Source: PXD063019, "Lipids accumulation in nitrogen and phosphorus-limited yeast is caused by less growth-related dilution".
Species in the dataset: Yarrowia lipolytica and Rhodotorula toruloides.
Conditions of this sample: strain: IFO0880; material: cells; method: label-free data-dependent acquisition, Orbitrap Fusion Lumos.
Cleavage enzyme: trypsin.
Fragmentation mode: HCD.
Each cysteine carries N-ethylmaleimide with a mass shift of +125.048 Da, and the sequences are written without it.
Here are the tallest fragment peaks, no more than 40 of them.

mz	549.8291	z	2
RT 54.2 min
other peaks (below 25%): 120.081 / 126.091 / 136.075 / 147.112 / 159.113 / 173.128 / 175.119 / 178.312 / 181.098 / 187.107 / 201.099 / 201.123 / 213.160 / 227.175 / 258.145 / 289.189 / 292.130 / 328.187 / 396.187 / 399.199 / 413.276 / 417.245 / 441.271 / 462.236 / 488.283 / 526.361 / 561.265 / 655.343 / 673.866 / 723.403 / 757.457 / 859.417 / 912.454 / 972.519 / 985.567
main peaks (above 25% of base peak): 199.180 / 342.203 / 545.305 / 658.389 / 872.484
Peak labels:
- y1 +K, 147.112
- y3 +AA, 289.189
- y5 +GA, 417.245
- y6 +A, 488.283
- y7 +G, 545.305
- y8 +I, 658.389
- y9 +V, 757.457
- y10 +D, 872.484
- y11 +L, 985.567
- b2 +IL, 227.175
- b3 +D, 342.203
- b4 +V, 441.271
- y2-NH3, 201.123
- a2, 199.180
- a4, 413.276
- internal-VI, 213.160
- internal-LDV, 328.187
What it could be:
#1 ILDVIGAGAAAK (confidence 99%)
Mods: none
Elemental formula: C49H87N13O15
Calculated mass: 1097.6445 Da
Precursor error: -0.7 ppm
Bond coverage: 9 of 11
Observed mass: 1097.644 Da
Peptide ends: one end was not made by the enzyme
Order not fixed by the main ion series: G8-A9